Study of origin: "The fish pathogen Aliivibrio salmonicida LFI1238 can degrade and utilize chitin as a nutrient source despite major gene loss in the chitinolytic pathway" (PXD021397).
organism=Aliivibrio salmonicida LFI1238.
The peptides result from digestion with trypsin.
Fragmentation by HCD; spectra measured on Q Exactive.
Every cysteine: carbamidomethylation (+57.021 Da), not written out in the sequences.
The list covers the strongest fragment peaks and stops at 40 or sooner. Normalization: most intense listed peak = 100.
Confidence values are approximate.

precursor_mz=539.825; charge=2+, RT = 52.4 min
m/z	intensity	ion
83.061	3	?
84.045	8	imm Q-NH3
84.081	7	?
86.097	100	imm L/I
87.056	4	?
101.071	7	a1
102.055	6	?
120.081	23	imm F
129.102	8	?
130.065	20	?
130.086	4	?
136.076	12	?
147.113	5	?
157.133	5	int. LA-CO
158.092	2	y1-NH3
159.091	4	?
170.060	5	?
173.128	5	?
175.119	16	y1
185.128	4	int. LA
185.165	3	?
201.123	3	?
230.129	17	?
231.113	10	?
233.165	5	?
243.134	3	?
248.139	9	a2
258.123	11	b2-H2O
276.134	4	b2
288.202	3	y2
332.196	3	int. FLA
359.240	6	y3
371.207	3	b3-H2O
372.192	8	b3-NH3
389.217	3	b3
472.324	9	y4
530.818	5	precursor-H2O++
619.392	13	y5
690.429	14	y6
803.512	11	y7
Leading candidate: QFLAFLALR
Certainty: secure, 99%
Elemental formula: C53H83N13O11
Calculated mass: 1077.6335 Da
Bonds covered: 7 of 8
Species: Aliivibrio salmonicida